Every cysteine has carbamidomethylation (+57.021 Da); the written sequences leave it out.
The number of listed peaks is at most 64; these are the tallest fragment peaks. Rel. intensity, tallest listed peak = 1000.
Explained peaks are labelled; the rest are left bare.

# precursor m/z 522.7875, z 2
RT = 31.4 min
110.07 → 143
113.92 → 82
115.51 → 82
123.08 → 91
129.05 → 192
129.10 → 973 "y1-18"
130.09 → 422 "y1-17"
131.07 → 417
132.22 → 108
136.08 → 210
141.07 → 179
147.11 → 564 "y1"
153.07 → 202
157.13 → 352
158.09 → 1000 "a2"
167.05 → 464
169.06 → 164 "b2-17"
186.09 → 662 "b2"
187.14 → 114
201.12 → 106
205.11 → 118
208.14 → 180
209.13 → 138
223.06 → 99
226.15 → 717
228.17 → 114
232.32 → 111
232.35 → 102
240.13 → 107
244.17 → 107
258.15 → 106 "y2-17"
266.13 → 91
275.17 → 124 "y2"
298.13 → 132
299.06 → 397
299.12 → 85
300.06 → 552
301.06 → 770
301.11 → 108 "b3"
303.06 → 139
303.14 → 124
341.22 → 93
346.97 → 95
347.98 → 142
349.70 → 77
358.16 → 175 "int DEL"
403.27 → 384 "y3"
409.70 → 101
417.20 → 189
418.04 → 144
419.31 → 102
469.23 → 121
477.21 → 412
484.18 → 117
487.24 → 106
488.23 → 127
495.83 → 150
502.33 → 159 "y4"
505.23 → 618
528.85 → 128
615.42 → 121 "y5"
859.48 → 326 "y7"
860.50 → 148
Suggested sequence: NADELVKQK
Confidence: almost certain, 99%
Could also be: -

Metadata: Sample from Homo sapiens. The study develops a chemoproteomic method to map and quantify protein S-sulfenylation sites in human cells using an alkynyl probe, click chemistry with light or heavy azido-biotin tags, and streptavidin peptide capture. Mapping runs were done in RKO cells, and light/heavy quantification runs compared EGF-stimulated A431 cells and hydrogen peroxide-treated cells with their controls within mixed runs. Cells labelled with alkynyl sulfenic acid probe, click-tagged with light/heavy azido-biotin, trypsin digested, desalted, streptavidin peptide capture; unfractionated data-dependent LC-MS/MS on Q Exactive with HCD. Sample conditions: strain: RKO; material: cells; extract: streptavidin-enriched probe-labelled cysteine peptides. Digestion enzyme: trypsin. Precursor fragmentation: HCD.